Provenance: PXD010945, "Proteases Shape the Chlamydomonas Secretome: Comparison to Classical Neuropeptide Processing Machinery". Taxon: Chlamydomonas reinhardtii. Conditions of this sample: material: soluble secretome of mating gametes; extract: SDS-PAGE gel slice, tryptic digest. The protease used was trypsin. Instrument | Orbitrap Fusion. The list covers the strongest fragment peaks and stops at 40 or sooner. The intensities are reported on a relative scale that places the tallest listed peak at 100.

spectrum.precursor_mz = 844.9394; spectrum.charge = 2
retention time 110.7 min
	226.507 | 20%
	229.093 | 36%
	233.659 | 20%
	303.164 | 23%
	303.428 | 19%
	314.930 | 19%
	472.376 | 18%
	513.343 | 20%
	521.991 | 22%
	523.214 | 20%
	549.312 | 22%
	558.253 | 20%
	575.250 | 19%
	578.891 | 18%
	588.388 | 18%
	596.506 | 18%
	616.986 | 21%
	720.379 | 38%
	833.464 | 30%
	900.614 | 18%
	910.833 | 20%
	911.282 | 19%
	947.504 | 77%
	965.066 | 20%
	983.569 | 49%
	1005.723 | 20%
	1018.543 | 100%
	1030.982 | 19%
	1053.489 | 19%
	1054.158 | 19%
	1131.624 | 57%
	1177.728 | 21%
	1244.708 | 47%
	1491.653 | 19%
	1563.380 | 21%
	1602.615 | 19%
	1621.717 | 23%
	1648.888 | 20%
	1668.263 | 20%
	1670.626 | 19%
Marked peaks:
* 549.312 = y4
* 720.379 = y6
* 833.464 = y7
* 947.504 = y8
* 1018.543 = y9
* 1131.624 = y10
* 1244.708 = y11
* 229.093 = b2
* 558.253 = b5
Best match: NNSELLANLGNFINR (99%)
Modifications: none | Elemental formula: C72H117N23O24 | Precursor error: +0.0 ppm | Intensity explained: 40% | Cleavages seen: 8 of 14 | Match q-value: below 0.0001 | Neutral mass: 1687.864 Da | Residues whose order the peaks leave open: S3-E4, G10-N11, F12-R15